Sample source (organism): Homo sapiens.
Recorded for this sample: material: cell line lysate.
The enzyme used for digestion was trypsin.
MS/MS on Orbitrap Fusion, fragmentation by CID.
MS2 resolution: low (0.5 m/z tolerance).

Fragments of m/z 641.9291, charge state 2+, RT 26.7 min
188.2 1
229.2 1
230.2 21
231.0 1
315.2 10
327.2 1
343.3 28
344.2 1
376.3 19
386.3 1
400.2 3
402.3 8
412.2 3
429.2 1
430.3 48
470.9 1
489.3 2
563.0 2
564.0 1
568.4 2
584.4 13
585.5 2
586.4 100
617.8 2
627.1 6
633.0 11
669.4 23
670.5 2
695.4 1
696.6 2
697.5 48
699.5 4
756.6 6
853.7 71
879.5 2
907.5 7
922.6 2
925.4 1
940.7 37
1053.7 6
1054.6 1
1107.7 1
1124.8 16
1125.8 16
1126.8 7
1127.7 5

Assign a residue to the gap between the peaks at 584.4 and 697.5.
The observed gap, 113.1, agrees with the residue mass of leucine or isoleucine (L/I), 113.1.

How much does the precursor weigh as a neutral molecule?
Mass (neutral) 1281.844 Da, computed as (m/z − 1.00728) × 2.

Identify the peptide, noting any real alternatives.
- (tmt)-LSPGIPLK(tmt) [near certain, 99%]

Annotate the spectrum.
{"a1": 315.2, "b1": 343.3, "y1": 376.3, "a2": 402.3, "b2-H2O": 412.2, "b2": 430.3, "b4": 584.4, "b4 M+1": 585.5, "y3": 586.4, "precursor-H2O²⁺": 633.0, "a5": 669.4, "b5": 697.5, "y4": 699.5, "y5": 756.6, "y6": 853.7, "b7": 907.5, "y7-H2O": 922.6, "y7": 940.7}